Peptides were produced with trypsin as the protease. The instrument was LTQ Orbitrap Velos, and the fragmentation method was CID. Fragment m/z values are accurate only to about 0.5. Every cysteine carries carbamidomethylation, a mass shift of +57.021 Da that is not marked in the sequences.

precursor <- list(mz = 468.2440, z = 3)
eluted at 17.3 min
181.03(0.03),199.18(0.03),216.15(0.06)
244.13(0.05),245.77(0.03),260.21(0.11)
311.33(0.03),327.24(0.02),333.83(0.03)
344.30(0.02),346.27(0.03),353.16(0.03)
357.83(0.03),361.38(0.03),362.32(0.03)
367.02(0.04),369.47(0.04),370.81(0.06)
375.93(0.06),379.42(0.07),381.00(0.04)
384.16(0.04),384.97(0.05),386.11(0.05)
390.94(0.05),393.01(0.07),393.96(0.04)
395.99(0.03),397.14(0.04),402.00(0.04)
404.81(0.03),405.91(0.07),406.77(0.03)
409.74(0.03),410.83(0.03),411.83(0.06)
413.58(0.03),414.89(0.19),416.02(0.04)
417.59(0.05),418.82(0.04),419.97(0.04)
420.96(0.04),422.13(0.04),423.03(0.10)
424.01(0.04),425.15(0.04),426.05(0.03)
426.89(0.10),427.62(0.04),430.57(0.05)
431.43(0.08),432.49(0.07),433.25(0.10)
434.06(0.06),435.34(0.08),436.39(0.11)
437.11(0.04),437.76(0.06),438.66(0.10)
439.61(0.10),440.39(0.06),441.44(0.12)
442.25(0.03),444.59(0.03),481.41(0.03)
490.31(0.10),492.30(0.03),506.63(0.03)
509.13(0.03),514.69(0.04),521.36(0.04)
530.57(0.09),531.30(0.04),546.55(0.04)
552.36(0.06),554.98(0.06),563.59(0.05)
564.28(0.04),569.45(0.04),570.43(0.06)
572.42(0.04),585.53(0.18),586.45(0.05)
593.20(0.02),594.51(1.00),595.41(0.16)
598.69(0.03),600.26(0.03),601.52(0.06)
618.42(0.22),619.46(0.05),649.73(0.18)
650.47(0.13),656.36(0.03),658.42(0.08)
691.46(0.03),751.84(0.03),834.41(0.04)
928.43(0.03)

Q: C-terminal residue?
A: Lysine (K)

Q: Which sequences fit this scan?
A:
#1 SQKPQSEQTEIK, 99%

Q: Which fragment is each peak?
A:
216.15 → b(2)
260.21 → y(2)
344.30 → b(3)
439.61 → y(11)+++
441.44 → b(4)
442.25 → b(4) 13C
490.31 → y(4)
530.57 → y(9)++
585.53 → y(10)-H2O++
594.51 → y(10)++
618.42 → y(5)
619.46 → y(5) 13C
649.73 → y(11)-H2O++ or y(11)-NH3++
656.36 → b(6)
834.41 → y(7)

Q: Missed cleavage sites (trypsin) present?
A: Count: 0.

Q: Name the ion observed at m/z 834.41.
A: m/z 834.41 = y(7); the last 7 residues (SEQTEIK), charge 1+.

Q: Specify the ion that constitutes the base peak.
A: m/z 594.51 is assigned as y(10)++, that is, the last 10 residues (KPQSEQTEIK), charge 2+.